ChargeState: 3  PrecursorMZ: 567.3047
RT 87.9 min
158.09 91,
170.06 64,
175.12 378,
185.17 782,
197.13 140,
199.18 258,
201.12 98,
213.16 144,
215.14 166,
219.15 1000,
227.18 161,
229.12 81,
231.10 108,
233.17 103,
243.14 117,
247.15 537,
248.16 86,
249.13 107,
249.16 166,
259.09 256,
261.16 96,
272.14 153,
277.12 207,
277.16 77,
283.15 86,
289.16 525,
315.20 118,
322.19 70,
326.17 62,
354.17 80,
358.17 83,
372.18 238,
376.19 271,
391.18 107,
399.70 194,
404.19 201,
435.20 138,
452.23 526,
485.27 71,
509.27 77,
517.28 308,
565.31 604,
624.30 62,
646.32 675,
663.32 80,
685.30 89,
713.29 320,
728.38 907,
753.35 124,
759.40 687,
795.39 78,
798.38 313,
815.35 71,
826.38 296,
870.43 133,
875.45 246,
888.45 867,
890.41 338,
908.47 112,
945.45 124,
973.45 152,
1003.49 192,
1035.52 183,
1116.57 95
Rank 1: LVEEIIIHEDFNTK
Estimated confidence: fairly confident, 90%
Elemental formula: C77H122N18O25; Precursor mass error: +5.5 ppm; Explained intensity: 12%; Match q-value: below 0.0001; Observed mass: 1698.892 Da; Residues the ladder does not order: L1-V2, E3-I5, F11-N12, T13-K14
Fragment matches: y2 = 248.16; y4 = 509.27; y5 = 624.30; y6 = 753.35; y7 = 890.41; y8 = 1003.49; y9 = 1116.57; b2 = 213.16; a2 = 185.17
Likely also present: VFEIEIDGGR (2+, m/z 567.80): y1 = 175.12; b2 = 247.15; y3 = 289.16; b3 = 376.19; y4 = 404.19; y5 = 517.28; y6 = 646.32; y7 = 759.40; y8 = 888.45; y9 = 1035.52

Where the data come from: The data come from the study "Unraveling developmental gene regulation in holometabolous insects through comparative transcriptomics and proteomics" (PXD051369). The sample comes from Bombyx mori. Proteins were digested with trypsin. Peptides were fragmented with HCD and the spectra were recorded on Orbitrap Exploris 480.